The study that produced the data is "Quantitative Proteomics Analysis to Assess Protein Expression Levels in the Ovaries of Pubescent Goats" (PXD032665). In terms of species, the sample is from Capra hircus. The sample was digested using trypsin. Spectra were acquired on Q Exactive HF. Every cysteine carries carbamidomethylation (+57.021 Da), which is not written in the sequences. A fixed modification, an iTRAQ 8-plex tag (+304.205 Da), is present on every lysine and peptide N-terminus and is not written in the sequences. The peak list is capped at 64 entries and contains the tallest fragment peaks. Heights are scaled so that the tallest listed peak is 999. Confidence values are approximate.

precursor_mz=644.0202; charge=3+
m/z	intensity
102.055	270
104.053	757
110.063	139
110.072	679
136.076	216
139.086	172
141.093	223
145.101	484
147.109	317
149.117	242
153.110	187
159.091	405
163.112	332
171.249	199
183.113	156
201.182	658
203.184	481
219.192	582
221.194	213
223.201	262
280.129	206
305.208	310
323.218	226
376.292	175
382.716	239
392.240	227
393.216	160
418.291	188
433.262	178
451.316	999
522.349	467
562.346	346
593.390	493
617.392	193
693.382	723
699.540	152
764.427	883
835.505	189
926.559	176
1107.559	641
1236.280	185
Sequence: SLGMAVEDMVAAK
Chance of being right: 0.99
PTMs: only the fixed ones; Precursor mass error: -7.1 ppm; Matched intensity: 43%; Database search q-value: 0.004
Assignments:
mz,ion
451.316,y1
764.427,b5
104.053,immonium M
693.382,b4
1107.559,b8
593.390,y3
522.349,y2
562.346,b3
305.208,whole tag
102.055,immonium E
392.240,b1